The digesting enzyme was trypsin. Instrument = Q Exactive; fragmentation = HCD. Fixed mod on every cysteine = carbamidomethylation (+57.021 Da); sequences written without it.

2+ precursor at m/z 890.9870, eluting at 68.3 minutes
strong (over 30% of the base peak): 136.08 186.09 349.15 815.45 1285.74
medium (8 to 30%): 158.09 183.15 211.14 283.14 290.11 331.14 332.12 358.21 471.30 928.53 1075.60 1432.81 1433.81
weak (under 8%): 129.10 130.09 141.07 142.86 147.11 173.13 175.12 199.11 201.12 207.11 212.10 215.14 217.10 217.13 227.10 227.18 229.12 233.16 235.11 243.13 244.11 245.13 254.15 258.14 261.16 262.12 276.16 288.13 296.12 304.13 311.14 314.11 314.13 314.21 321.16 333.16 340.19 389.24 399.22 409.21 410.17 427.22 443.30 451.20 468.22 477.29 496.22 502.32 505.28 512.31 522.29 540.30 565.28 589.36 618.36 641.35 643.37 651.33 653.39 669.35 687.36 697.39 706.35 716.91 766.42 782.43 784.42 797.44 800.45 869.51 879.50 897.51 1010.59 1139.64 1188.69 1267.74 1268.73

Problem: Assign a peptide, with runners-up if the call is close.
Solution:
1) NAYFPLFIPESLLQ[Deamidated]K, probability 99%

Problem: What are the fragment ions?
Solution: y1-H2O at 129.10, y1-NH3 at 130.09, imm(Y) at 136.08, y1 at 147.11, a2 at 158.09, int(SL-CO) at 173.13, int(PL-CO) at 183.15, b2 at 186.09, int(PE-CO) at 199.11, int(SL) at 201.12, int(AY-CO) at 207.11, int(PL) at 211.14, int(LQ[Deamidated]-CO) at 215.14, int(FP-CO) at 217.13, int(PE) at 227.10, int(LL) at 227.18, int(LF-CO) at 233.16, int(AY) at 235.11, int(LQ[Deamidated]) at 243.13, int(FP) at 245.13, y2-H2O at 258.14, int(LF) at 261.16, y2 at 276.16, int(YF-CO) at 283.14, int(PES-H2O) at 296.12, int(YF) at 311.14, int(PES) at 314.13, int(SLL) at 314.21, a3 at 321.16, b3-H2O at 331.14, b3-NH3 at 332.12, int(IPE) at 340.19, b3 at 349.15, int(FPL) at 358.21, y3 at 389.24, y7-H2O^2+ at 399.22, int(IPES) at 427.22, a4 at 468.22, int(PLFI) at 471.30, b4 at 496.22, y4 at 502.32, int(FPLF) at 505.28, int(PESLL) at 540.30, y5 at 589.36, y11^2+ at 643.37, int(PESLLQ[Deamidated]) at 669.35, int(PLFIPE) at 697.39, b6 at 706.35, y12^2+ at 716.91, y7-H2O at 797.44, y7 at 815.45, y8 at 928.53, y9 at 1075.60, y10 at 1188.69, y11-H2O at 1267.74, y11-H2O iso1 at 1268.73, y11 at 1285.74, y12 at 1432.81, y12 iso1 at 1433.81

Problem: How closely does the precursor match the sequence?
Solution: By calculation the m/z is 890.9796, which means an error of +8.3 ppm.

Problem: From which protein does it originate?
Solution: Proline--tRNA ligase (proS, F4LU79, Tepidanaerobacter acetatoxydans), residues 67 to 81.

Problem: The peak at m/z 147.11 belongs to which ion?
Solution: Ion: y1. m/z: 147.11. Corresponds to the last residue (K), charge 1+.

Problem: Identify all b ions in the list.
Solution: b2, b3, b4 and b6.